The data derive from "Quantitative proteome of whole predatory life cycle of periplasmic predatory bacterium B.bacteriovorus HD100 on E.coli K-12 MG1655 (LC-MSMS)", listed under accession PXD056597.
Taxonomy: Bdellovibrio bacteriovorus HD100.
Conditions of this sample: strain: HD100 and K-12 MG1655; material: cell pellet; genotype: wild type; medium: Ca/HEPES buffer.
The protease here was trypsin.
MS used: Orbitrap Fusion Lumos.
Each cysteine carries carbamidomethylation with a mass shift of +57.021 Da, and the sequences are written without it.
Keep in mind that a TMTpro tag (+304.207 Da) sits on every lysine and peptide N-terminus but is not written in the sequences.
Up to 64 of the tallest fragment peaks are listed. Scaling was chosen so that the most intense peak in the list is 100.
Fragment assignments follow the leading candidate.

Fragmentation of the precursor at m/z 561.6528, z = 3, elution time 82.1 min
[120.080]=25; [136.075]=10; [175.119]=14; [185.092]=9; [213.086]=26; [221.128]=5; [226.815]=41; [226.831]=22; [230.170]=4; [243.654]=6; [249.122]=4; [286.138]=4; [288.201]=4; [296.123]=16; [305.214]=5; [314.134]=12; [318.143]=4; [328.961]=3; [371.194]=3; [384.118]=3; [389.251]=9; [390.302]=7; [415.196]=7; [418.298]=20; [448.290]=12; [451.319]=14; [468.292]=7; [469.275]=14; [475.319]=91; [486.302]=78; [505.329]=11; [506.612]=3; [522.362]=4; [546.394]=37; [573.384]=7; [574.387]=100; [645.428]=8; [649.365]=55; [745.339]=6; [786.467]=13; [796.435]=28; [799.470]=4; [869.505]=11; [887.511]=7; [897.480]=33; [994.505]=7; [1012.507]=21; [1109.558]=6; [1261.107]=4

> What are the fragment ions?
imm(F) (120.08), imm(Y) (136.08), y1 (175.12), int PD-CO (185.09), int PD (213.09), int TF-CO (221.13), y4 2+ (243.65), int TF (249.12), y2 (288.20), int PDT-H2O (296.12), cleaved tag (305.21), int PDT (314.13), y3 (389.25), a1 (390.30), b1 (418.30), y4-H2O (468.29), y4-NH3 (469.28), b2 (475.32), y4 (486.30), a3 (546.39), b3 (574.39), y5 (649.37), b5 (786.47), y6 (796.44), b6-H2O (869.51), b6 (887.51), y7 (897.48), y8-H2O (994.51), y8 (1012.51), y9 (1109.56)

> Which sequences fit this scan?
LGVPDTFYPTLR
ID confidence: 0.99

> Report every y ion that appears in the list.
y1, y2, y3, y4, y5, y6, y7, y8 and y9.

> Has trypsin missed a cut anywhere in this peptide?
No, none.

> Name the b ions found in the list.
b1, b2, b3, b5 and b6.

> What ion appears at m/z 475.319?
The ion at m/z 475.319 is b2, corresponding to the first 2 residues (LG), charge 1+.